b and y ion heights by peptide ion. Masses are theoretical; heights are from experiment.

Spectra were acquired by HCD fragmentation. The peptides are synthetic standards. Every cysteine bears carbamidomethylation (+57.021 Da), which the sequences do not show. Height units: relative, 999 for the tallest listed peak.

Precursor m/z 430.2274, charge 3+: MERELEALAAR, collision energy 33
175.119 400 y1
215.642 40 y4(2+)
246.156 210 y2
261.090 30 b2
273.621 50 b4(2+)
317.193 999 y3
330.163 20 b5(2+)
394.684 30 b6(2+)
417.191 80 b3
430.277 619 y4
501.314 619 y5
514.796 140 y9(2+)
546.234 250 b4
579.317 310 y10(2+)
630.357 160 y6
659.318 250 b5
788.361 420 b6
859.398 240 b7
872.484 20 y8

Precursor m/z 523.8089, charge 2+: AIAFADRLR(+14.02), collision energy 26
185.128 626 b2
189.135 773 y1
256.166 506 b3
302.219 133 y2
396.230 253 y6(2+)
403.234 107 b4
431.748 639 y7(2+)
458.320 999 y3
589.298 426 b6
644.384 107 y5
745.399 226 b7
791.452 120 y6
858.483 480 b8
862.489 346 y7

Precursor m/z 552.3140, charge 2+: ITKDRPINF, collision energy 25
215.139 333 b2
280.129 111 y2
445.248 888 y7(2+)
469.775 444 b8(2+)
495.772 999 y8(2+)
646.367 111 y5
761.394 444 y6
824.499 222 b7
889.489 666 y7
990.537 222 y8

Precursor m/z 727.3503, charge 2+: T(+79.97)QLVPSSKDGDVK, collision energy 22
147.113 40 y1
246.181 270 y2
310.080 70 b2
418.230 60 y4
423.164 170 b3
466.738 20 y9(2+)
516.272 40 y10(2+)
522.232 190 b4
533.257 20 y5
572.814 80 y11(2+)
636.843 100 y12(2+)
661.352 20 y6
748.384 10 y7
835.416 10 y8
932.468 999 y9
1031.537 190 y10
1036.471 20 b9
1144.621 60 y11
1208.520 120 b11
1307.588 20 b12

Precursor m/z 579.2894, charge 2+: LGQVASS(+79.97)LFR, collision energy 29
171.113 210 b2
175.119 120 y1
299.171 999 b3
322.187 120 y2
380.673 60 y6(2+)
398.240 160 b4
430.207 30 y7(2+)
435.271 90 y3
469.277 60 b5
494.237 50 y8(2+)
522.747 30 y9(2+)
602.270 80 y4
689.302 160 y5
760.339 839 y6
859.407 559 y7
1044.487 240 y9

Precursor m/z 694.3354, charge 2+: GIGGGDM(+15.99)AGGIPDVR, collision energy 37
171.113 50 b2
175.119 120 y1
228.134 30 b3
274.187 999 y2
389.214 30 y3
486.267 310 y4
599.351 20 y5
656.373 100 y6
713.394 350 y7
784.431 220 y8
931.467 40 y9
1046.494 10 y10
1217.558 20 y13

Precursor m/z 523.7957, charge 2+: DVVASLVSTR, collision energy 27
175.119 20 y1
215.103 789 b2
276.167 30 y2
314.171 410 b3
331.695 20 y6(2+)
363.199 180 y3
385.208 120 b4
416.748 100 y8(2+)
462.267 340 y4
472.240 40 b5
575.351 180 y5
585.324 20 b6
662.383 719 y6
684.393 10 b7
733.420 999 y7
832.489 609 y8

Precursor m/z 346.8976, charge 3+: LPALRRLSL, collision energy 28
379.256 20 y6(2+)
414.774 160 y7(2+)
454.295 20 b8(2+)
463.301 999 y8(2+)

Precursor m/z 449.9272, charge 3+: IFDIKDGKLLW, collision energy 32
205.097 999 y1
261.160 120 b2
318.181 480 y2
376.187 290 b3
430.255 460 y7(2+)
431.265 80 y3
459.258 260 b8(2+)
486.797 350 y8(2+)
515.800 160 b9(2+)
544.311 260 y9(2+)
559.360 50 y4
616.382 160 y5
617.845 490 y10(2+)
731.409 569 y6
859.504 549 y7
917.509 320 b8
972.588 100 y8
1030.593 210 b9

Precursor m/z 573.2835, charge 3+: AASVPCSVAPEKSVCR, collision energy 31
143.081 80 b2
175.119 10 y1
230.114 90 b3
329.182 10 b4
438.224 30 y7(2+)
473.742 20 y8(2+)
521.250 30 y4
566.793 40 y10(2+)
646.808 100 y11(2+)
649.345 20 y5
695.334 999 y12(2+)
744.869 40 y13(2+)
788.385 70 y14(2+)
875.440 190 y7
946.477 100 y8
1045.546 30 y9
1132.578 60 y10
1292.609 10 y11